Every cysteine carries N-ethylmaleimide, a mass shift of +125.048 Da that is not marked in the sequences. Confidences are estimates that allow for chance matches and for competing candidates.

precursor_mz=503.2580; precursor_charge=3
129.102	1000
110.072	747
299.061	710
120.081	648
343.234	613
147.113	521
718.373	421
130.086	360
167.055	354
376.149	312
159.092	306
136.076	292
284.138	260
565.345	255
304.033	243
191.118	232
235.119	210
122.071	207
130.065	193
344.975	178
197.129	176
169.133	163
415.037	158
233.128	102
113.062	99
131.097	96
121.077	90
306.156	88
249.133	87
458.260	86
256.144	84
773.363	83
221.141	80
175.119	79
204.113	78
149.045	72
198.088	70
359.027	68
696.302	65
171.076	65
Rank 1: QSYKPWPYDPVK (prob. 0.90)
Mods: none
Molecular formula: C73H102N16O19
Theoretical neutral mass: 1506.7507 Da
Error: +1.0 ppm
Matched intensity: 41%
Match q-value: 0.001
Protein match: Glutathione-binding protein GsiB (gsiB, Q8X6V9)
Measured neutral mass: 1506.752 Da
Cleavage: one end was not made by the enzyme
Order not fixed by the main ion series: Q1-W6, P7-Y8, P10-V11
Identified fragments:
129.102	1000 y1-18
110.072	747 unassigned
299.061	710 unassigned
120.081	648 unassigned
343.234	613 y3
147.113	521 y1
718.373	421 y6
130.086	360 y1-17
167.055	354 unassigned
376.149	312 int(PYD)
159.092	306 immonium W
136.076	292 immonium Y
284.138	260 unassigned
565.345	255 unassigned
304.033	243 unassigned
191.118	232 unassigned
235.119	210 unassigned
122.071	207 unassigned
130.065	193 unassigned
344.975	178 unassigned
197.129	176 unassigned
169.133	163 unassigned
415.037	158 unassigned
233.128	102 unassigned
113.062	99 unassigned
131.097	96 unassigned
121.077	90 unassigned
306.156	88 unassigned
249.133	87 unassigned
458.260	86 y4
256.144	84 unassigned
773.363	83 b6-17
221.141	80 unassigned
175.119	79 unassigned
204.113	78 unassigned
149.045	72 unassigned
198.088	70 b2-18
359.027	68 unassigned
696.302	65 unassigned
171.076	65 unassigned

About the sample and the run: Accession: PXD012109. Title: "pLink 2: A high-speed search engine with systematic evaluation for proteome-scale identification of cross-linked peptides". Taxon: Escherichia coli. Benchmarking study for the cross-linked peptide search engine pLink 2 using 15N metabolically labeled datasets. This run belongs to the E. coli disulfide (SS) dataset: periplasmic proteins from unlabeled and 15N-labeled E. coli cells mixed 1:1, used to evaluate identification precision of native disulfide cross-links. Experimental condition: material: periplasmic proteins; medium: M9 medium; mixed: unlabeled and 15N-labeled cells; fraction: 7. The proteins were cleaved with trypsin. Run on Q Exactive, fragmented with HCD.